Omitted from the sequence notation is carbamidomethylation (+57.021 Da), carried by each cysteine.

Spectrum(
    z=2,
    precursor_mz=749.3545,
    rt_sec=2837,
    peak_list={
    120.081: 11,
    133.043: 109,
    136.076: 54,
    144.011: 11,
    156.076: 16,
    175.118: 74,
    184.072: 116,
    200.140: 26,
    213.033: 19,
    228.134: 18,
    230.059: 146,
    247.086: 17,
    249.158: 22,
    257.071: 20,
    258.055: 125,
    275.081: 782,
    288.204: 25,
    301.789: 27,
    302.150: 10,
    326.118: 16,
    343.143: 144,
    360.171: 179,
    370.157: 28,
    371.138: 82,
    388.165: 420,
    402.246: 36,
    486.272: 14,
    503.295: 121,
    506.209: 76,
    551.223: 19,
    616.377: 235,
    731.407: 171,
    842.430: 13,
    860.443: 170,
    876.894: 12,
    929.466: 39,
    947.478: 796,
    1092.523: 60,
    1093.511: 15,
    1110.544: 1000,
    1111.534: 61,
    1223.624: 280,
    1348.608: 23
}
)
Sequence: CNIYSEDITNLR
Certainty: 0.99
Close rivals: none close
Modified residues: only the fixed ones
Molecular formula: C62H100N18O23S
Theoretical neutral mass: 1496.6929 Da
Precursor mass error: +1.0 ppm
Matched intensity: 87%
Protein: alpha-glucosidase (SMACR_08660, A0A8S8ZKC9)
Position in protein: 49-60
Protein's organism: Sordaria macrospora
Observed mass: 1496.694 Da
Order not shown by the fragments: C1-N2
Identified fragments:
  175.118 y1
  288.204 y2
  402.246 y3
  503.295 y4
  616.377 y5
  731.407 y6
  860.443 y7
  947.478 y8
  1110.544 y9
  1223.624 y10
  275.081 b2
  388.165 b3
  551.223 b4
  486.272 y4-17
  842.430 y7-18
  929.466 y8-18
  1092.523 y9-18
  1093.511 y9-17
  257.071 b2-18
  258.055 b2-17
  370.157 b3-18
  371.138 b3-17
  133.043 a1
  247.086 a2
  360.171 a3
  200.140 internal-NI-28
  228.134 internal-NI
  136.076 Imm-Y

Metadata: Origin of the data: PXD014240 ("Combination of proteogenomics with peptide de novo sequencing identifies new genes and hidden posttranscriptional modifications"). The biological source of the sample is Sordaria macrospora. Digestion was done with trypsin.